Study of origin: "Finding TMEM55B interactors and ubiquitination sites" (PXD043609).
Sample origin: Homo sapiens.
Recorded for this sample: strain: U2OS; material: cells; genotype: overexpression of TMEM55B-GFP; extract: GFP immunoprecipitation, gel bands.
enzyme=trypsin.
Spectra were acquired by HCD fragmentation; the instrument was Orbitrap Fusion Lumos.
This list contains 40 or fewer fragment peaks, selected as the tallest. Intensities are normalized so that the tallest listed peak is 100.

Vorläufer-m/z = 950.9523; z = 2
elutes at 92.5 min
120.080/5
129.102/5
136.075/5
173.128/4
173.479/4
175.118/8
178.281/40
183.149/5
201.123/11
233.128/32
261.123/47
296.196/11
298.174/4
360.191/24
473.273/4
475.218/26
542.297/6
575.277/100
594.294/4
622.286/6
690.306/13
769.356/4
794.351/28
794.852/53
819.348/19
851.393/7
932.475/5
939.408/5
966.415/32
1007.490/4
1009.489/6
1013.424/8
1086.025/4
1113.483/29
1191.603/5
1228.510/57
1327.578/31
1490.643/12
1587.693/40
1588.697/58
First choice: ISIPYVDFFEDPSSER (prob. 99%)
Modified residues: none | Precursor error: +0.5 ppm | Intensity explained: 86% | Cleavages seen: 11 of 15 | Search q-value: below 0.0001 | Taxon: Homo sapiens | Measured neutral mass: 1899.890 Da
Fragment matches:
120.080: imm F
136.075: imm Y
173.128: a2
175.118: y1
201.123: b2
233.128: int. PY-CO
261.123: int. PY
296.196: b3-H2O
298.174: int. SIP
360.191: int. PYV
473.273: int. IPYV
475.218: int. PYVD
575.277: y5
622.286: int. PYVDF
690.306: y6
769.356: int. PYVDFF
794.351: y13^2
794.852: y13^2 isotope
819.348: y7
966.415: y8
1113.483: y9
1228.510: y10
1327.578: y11
1490.643: y12
1587.693: y13
1588.697: y13 isotope